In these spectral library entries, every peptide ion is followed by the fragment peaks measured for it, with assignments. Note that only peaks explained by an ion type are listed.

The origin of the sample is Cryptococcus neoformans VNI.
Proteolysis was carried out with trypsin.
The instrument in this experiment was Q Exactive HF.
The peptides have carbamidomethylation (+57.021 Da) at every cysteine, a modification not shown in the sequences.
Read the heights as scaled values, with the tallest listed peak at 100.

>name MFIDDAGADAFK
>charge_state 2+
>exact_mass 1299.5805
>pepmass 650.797
1. Ion at 84.081, int. 3 = imm K-NH3
2. Ion at 86.097, int. 100 = imm L/I
3. Ion at 88.040, int. 3 = imm D
4. Ion at 101.071, int. 2 = internal AG-CO
5. Ion at 104.053, int. 15 = imm M
6. Ion at 120.081, int. 45 = imm F
7. Ion at 129.066, int. 2 = internal AG
8. Ion at 129.102, int. 9 = y1-H2O
9. Ion at 130.086, int. 4 = y1-NH3
10. Ion at 147.113, int. 10 = y1
11. Ion at 159.076, int. 6 = internal DA-CO
12. Ion at 187.071, int. 2 = internal DA
13. Ion at 201.123, int. 9 = internal ID-CO
14. Ion at 229.118, int. 5 = internal ID
15. Ion at 233.164, int. 4 = internal FI-CO
16. Ion at 244.093, int. 3 = internal DAG
17. Ion at 251.121, int. 46 = a2
18. Ion at 261.159, int. 1 = internal FI
19. Ion at 277.154, int. 2 = y2-NH3
20. Ion at 279.116, int. 35 = b2
21. Ion at 294.181, int. 2 = y2
22. Ion at 365.219, int. 2 = y3
23. Ion at 376.187, int. 3 = internal FID
24. Ion at 392.200, int. 3 = b3
25. Ion at 480.246, int. 2 = y4
26. Ion at 608.302, int. 5 = y6
27. Ion at 679.342, int. 3 = y7
28. Ion at 794.369, int. 3 = y8
29. Ion at 909.398, int. 3 = y9
//
Assignment confidence: 99%

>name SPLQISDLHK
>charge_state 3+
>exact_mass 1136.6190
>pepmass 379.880
1. Ion at 60.045, int. 25 = a1
2. Ion at 70.066, int. 30 = imm P
3. Ion at 84.045, int. 4 = imm Q-NH3
4. Ion at 84.081, int. 11 = imm K-NH3
5. Ion at 86.097, int. 100 = imm L/I
6. Ion at 88.040, int. 4 = imm D
7. Ion at 101.071, int. 3 = imm Q
8. Ion at 110.072, int. 11 = imm H
9. Ion at 129.102, int. 8 = y1-H2O
10. Ion at 130.086, int. 7 = y1-NH3
11. Ion at 147.113, int. 12 = y1
12. Ion at 157.097, int. 16 = a2
13. Ion at 183.149, int. 7 = internal PL-CO
14. Ion at 185.092, int. 9 = b2
15. Ion at 199.131, int. 4 = y3²⁺
16. Ion at 211.144, int. 5 = internal PL
17. Ion at 214.155, int. 2 = internal LQ-CO
18. Ion at 223.155, int. 6 = internal LH-CO
19. Ion at 242.150, int. 9 = internal LQ
20. Ion at 251.150, int. 14 = internal LH
21. Ion at 266.161, int. 3 = y2-H2O
22. Ion at 280.165, int. 3 = b3-H2O
23. Ion at 284.172, int. 7 = y2
24. Ion at 298.176, int. 3 = b3
25. Ion at 300.161, int. 2 = y5²⁺
26. Ion at 339.202, int. 6 = internal PLQ
27. Ion at 350.869, int. 8 = y9³⁺
28. Ion at 366.178, int. 2 = internal DLH
29. Ion at 397.256, int. 6 = y3
30. Ion at 411.726, int. 3 = y7-H2O²⁺
31. Ion at 412.219, int. 4 = y7-NH3²⁺
32. Ion at 426.234, int. 12 = b4
33. Ion at 452.287, int. 2 = internal PLQI
34. Ion at 453.208, int. 2 = internal SDLH
35. Ion at 477.273, int. 3 = y8²⁺
36. Ion at 512.282, int. 7 = y4
37. Ion at 525.801, int. 3 = y9²⁺
38. Ion at 539.320, int. 2 = b5
39. Ion at 581.303, int. 2 = y5-H2O
40. Ion at 599.314, int. 10 = y5
41. Ion at 712.397, int. 5 = y6
//
Assignment confidence: 99%